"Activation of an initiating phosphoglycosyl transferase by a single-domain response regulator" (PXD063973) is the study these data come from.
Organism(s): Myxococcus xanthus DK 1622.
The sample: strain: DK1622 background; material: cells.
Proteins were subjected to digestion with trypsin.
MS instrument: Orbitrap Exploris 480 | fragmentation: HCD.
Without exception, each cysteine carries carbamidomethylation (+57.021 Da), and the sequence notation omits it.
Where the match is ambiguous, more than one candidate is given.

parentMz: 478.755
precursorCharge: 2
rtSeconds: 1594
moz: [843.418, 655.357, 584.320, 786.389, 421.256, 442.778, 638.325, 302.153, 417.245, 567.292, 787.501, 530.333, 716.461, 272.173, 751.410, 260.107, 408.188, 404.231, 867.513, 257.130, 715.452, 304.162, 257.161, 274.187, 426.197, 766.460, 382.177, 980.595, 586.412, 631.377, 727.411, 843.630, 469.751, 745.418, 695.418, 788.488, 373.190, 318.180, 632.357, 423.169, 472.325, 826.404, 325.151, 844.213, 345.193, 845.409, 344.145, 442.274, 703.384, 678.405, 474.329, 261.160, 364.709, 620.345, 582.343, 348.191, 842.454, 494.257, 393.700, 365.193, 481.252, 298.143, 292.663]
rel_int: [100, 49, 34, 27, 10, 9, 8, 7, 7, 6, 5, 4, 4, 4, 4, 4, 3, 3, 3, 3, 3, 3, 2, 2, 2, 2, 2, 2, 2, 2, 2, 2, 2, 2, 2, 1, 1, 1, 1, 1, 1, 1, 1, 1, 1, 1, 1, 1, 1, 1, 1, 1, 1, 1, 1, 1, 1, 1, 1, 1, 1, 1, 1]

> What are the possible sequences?
IGMAYFVR, confident

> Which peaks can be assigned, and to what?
{"y2 +VR": 274.187, "y3 +F": 421.256, "y4 +Y": 584.320, "y4++": 292.663, "y5 +A": 655.357, "y6 +M": 786.389, "y6++": 393.700, "y7 +G": 843.418, "b3 +IGM": 302.153, "b4 +A": 373.190, "y2-NH3": 257.161, "y3-NH3": 404.231, "y4-NH3": 567.292, "y5-NH3": 638.325, "a4": 345.193, "prec-H2O++": 469.751, "internal GMA": 260.107, "internal AYF": 382.177, "internal GMAY": 423.169}

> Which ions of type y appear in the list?
y2, y3, y4, y5, y6 and y7.

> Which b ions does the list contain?
b3 and b4.